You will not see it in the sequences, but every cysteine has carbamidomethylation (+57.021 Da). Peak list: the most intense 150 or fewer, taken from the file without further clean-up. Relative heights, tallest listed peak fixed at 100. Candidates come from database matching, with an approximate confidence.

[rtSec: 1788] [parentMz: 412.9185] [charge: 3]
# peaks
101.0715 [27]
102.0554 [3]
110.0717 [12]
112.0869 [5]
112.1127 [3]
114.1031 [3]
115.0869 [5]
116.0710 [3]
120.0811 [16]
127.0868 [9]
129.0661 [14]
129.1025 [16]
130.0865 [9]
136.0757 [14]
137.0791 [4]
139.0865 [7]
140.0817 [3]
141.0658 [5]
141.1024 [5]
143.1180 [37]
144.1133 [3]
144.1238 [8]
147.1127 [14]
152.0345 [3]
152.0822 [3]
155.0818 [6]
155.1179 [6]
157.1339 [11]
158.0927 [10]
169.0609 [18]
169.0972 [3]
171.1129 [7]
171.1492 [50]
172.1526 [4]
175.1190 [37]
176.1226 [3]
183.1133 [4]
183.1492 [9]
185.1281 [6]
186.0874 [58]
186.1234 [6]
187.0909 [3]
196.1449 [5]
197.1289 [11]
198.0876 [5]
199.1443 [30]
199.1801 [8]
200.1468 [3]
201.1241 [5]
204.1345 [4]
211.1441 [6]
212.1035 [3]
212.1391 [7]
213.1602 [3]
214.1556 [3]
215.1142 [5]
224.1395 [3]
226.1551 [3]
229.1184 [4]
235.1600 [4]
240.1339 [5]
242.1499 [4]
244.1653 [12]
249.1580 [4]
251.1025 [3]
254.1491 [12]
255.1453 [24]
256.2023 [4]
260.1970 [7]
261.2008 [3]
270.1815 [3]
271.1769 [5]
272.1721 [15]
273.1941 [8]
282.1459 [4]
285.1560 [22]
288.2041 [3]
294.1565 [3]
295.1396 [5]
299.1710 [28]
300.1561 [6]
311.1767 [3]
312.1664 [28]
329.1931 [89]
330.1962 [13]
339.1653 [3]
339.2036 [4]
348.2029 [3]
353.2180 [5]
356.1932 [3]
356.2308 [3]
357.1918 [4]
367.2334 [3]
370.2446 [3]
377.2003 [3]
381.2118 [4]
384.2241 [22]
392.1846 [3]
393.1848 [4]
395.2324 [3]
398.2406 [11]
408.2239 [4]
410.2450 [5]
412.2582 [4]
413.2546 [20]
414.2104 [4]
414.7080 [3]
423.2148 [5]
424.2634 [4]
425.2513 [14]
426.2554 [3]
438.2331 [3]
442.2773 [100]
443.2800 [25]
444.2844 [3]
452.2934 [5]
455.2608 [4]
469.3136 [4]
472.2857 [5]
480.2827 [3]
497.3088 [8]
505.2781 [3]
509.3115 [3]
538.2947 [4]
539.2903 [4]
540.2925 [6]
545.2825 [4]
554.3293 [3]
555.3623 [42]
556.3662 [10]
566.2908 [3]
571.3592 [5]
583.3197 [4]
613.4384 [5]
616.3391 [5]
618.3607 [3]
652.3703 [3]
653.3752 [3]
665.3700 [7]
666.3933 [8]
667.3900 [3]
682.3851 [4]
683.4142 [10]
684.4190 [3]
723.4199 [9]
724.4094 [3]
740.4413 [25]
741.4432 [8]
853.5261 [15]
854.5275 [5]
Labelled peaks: y(1) +R at 175.12 | y(2) +P at 272.17 | y(3) +G at 329.19 | y(4) +L at 442.28 | y(5) +I at 555.36 | y(6) +Q at 683.41 | y(7) +G at 740.44 | y(8) +L at 853.53 | b(2) +VV at 199.14 | b(4) +GQ at 384.22 | b(5) +L at 497.31 | b(6) +G at 554.33 | b(7) +Q at 682.39 | y(1)-NH3 at 158.09 | y(2)-NH3 at 255.15 | y(3)-NH3 at 312.17 | y(4)-H2O at 424.26 | y(4)-NH3 at 425.25 | y(6)-NH3 at 666.39 | y(7)-NH3 at 723.42 | b(5)-NH3 at 480.28 | a(2) at 171.15 | a(4) at 356.23 | a(5) at 469.31 | int GP-CO at 127.09 | int LG-CO at 143.12 | int GP at 155.08 | int LG at 171.11 | int GQ at 186.09 | int QL-CO at 214.16 | int QL at 242.15 | int VGQ at 285.16 | int GQL at 299.17 | int GQLG at 356.19 | int VGQL at 398.24 | int LGQI at 412.26 | imm(Q) at 101.07 | imm(R-NH3) at 112.09 | a(2) M+1 at 172.15 | y(1) M+1 at 176.12 | int GQ M+1 at 187.09 | b(2) M+1 at 200.15 | y(3) M+1 at 330.20 | y(4)-NH3 M+1 at 426.26 | y(4) M+1 at 443.28 | y(4) M+2 at 444.28 | y(5) M+1 at 556.37 | y(6) M+1 at 684.42 | y(7) M+1 at 741.44 | y(8) M+1 at 854.53
Interpretation: VVGQLGQILGPR
Reliability: 99%
Monoisotopic mass: 1235.7350 Da | Matched intensity: 61% | Observed mass: 1235.734 Da

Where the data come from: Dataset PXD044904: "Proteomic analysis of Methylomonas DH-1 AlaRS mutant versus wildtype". Species of origin: Methylomonas sp. Cell lysate proteins (100 µg) in TEAB reduced with DTT, alkylated with IAA, trypsin-digested, desalted on Oasis HLB; nanoLC on PepMap C18 50 cm, 130 min gradient; Q Exactive Plus positive mode, data-dependent top 12. Recorded for this sample: strain: DH-1; material: cells; medium: nitrate mineral salts medium with 20% methane. Cleaved with trypsin. The instrument was Q Exactive Plus, and the fragmentation method was HCD.